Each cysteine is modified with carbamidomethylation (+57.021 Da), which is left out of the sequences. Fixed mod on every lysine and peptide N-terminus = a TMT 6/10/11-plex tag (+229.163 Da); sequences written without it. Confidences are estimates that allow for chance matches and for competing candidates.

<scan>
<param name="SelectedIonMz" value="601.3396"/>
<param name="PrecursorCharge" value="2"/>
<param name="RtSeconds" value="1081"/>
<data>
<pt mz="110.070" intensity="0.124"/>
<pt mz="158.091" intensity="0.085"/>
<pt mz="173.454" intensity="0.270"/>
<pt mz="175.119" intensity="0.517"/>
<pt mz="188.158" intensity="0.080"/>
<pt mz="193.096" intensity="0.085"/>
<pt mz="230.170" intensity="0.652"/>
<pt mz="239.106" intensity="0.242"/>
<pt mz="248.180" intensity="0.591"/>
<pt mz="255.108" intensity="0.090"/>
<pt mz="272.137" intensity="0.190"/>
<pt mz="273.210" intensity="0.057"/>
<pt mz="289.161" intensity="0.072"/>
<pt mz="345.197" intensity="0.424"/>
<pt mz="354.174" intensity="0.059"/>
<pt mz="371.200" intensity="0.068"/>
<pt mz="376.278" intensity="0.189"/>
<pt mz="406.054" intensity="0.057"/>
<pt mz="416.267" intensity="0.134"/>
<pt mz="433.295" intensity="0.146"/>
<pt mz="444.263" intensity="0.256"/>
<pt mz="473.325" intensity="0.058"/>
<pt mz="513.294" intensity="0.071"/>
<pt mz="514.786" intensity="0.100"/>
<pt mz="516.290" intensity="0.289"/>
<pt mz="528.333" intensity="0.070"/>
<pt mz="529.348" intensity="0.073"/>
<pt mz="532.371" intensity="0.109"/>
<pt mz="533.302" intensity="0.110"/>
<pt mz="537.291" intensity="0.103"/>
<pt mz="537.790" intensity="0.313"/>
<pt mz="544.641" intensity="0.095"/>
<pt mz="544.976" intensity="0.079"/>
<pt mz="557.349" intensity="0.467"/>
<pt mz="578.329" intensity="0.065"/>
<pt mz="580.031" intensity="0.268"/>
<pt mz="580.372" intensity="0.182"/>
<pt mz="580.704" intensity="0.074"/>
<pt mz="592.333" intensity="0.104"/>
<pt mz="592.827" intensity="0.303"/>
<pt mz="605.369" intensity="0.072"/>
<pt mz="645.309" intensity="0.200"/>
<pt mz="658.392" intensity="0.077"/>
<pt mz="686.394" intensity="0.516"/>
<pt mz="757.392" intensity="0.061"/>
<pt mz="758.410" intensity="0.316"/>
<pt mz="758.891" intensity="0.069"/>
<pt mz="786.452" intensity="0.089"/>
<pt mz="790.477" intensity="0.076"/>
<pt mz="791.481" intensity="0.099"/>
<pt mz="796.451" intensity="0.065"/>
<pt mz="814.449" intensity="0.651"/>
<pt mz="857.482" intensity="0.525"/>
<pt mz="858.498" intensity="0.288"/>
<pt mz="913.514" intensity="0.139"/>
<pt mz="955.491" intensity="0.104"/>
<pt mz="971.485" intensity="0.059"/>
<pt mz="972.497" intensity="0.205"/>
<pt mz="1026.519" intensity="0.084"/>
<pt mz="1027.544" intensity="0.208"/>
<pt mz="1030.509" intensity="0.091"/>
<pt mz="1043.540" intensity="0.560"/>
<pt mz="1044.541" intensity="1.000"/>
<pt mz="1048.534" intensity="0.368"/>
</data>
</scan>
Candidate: DVIEQVNR
Certainty: 99%
PTMs: only the fixed ones | Chemical formula: C48[13C]4H89N14[15N]O17 | Calculated mass: 1200.6665 Da | Share of listed intensity explained: 47% | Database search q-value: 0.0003 | Measured neutral mass: 1200.665 Da | Stretches of unproven order: none
Identified fragments: y1-NH3 158.091, y1 175.119, intact tag 230.170, y2-NH3 272.137, y2 289.161, b1 345.197, y3-NH3 371.200, a2 416.267, b2 444.263, y4 516.290, a3 529.348, b3 557.349, precursor-H2O++ 592.333, precursor-NH3++ 592.827, a4 658.392, b4 686.394, y6 758.410, a5 786.452, b5-H2O 796.451, b5 814.449, y7 857.482, b6 913.514, b7 1027.544

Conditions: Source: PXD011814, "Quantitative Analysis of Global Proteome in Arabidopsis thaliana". Taxonomy: Arabidopsis thaliana. Sample conditions: material: seedling. Digestion was done with trypsin. Setup: Q Exactive, HCD.